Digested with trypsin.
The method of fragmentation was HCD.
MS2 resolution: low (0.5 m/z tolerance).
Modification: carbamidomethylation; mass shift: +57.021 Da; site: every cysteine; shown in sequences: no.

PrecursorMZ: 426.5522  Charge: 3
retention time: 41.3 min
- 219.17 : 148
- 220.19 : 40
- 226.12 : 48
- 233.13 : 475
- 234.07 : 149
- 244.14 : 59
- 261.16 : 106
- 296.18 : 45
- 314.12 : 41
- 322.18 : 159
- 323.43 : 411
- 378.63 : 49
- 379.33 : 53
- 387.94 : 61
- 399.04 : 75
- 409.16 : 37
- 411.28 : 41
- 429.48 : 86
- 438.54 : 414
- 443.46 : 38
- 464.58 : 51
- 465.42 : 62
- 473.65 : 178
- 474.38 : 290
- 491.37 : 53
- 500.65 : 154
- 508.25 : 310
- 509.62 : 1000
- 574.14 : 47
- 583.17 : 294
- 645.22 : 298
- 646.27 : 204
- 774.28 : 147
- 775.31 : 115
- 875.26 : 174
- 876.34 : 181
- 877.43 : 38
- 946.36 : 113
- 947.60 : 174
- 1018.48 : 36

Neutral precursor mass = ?
1276.635 Da; that is (m/z − 1.00728) times 3.

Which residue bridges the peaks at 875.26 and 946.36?
The distance between the peaks is 71.10, which fits the residue mass of alanine (A), 71.04.

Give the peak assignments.
233.13 → a2+
261.16 → b2+
314.12 → b3-H2O+
322.18 → y2+
323.43 → y4++
378.63 → y5-H2O++
387.94 → y5++
429.48 → y6-H2O++ or y6-NH3++
438.54 → y6++
473.65 → y7++
500.65 → y8-NH3++ or y8-H2O++
508.25 → y3+
509.62 → y8++
583.17 → y9++
645.22 → y4+
774.28 → y5+
875.26 → y6+
946.36 → y7+

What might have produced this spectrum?
LFAATEHWFR [almost certain, 99%]

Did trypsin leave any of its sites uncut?
Count: 0.

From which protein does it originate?
Dimodular nonribosomal peptide synthase (dhbF, P45745), residues 1693 to 1702.

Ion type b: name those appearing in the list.
b2.